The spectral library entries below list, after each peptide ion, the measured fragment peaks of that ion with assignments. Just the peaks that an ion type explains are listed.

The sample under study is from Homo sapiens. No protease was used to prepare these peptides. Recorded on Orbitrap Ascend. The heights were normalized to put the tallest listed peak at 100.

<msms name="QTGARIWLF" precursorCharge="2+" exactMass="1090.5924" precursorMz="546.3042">
<mz>120.081 159.092 166.086 212.103 279.170 300.171 398.218 398.708 463.764 497.247 514.269 610.331 627.353 785.443 795.430 796.410 813.433 862.494 898.528 908.511 909.496 926.518 963.540</mz>
<intensity>70 25 47 7 19 7 22 9 9 9 6 33 7 7 8 84 33 100 15 62 81 29 14</intensity>
<ion>"Imm-F" "Imm-W" "y(1)" "b(2)-H2O" "y(2)" "int IW" "b(7)-H2O++" "b(7)-NH3++" "b(8)++" "b(5)-NH3" "b(5)" "b(6)-NH3" "b(6)" "a(7)" "b(7)-H2O" "b(7)-NH3" "b(7)" "y(7)" "a(8)" "b(8)-H2O" "b(8)-NH3" "b(8)" "y(8)"</ion>
</msms>
P(correct): 99%

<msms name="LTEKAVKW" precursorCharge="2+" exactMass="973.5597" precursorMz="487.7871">
<mz>187.145 197.129 205.097 215.139 333.193 431.245 455.250 503.299 525.302 543.312 631.394 642.382 760.436 770.478 861.481 974.567</mz>
<intensity>9 8 13 9 8 16 6 4 5 11 7 17 15 4 19 100</intensity>
<ion>"a(2)" "b(2)-H2O" "y(1)" "b(2)" "y(2)" "y(7)++" "b(4)-NH3" "y(4)" "b(5)-H2O" "b(5)" "y(5)" "b(6)" "y(6)" "b(7)" "y(7)" "precursor"</ion>
</msms>
P(correct): 99%

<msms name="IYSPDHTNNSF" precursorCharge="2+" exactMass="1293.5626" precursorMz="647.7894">
<mz>110.071 120.081 136.076 166.087 185.092 249.160 251.103 253.119 277.155 364.187 719.311 913.379 914.370 931.391 1000.414 1001.398 1018.423 1042.458 1164.468 1181.487</mz>
<intensity>7 13 56 8 5 79 5 9 25 8 11 8 11 42 11 29 100 14 6 23</intensity>
<ion>"Imm-H" "Imm-F" "Imm-Y" "y(1)" "int SP" "a(2)" "int YS" "y(2)" "b(2)" "b(3)" "y(6)" "y(8)-H2O" "y(8)-NH3" "y(8)" "y(9)-H2O" "y(9)-NH3" "y(9)" "b(9)" "y(10)-NH3" "y(10)"</ion>
</msms>
P(correct): 99%

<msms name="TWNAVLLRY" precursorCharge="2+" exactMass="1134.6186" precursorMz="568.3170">
<mz>136.076 260.140 288.134 338.182 451.267 564.351 663.420 734.455 831.471 848.499</mz>
<intensity>28 29 23 4 6 10 16 18 6 100</intensity>
<ion>"Imm-Y" "a(2)" "b(2)" "y(2)" "y(3)" "y(4)" "y(5)" "y(6)" "y(7)-NH3" "y(7)"</ion>
</msms>
P(correct): 99%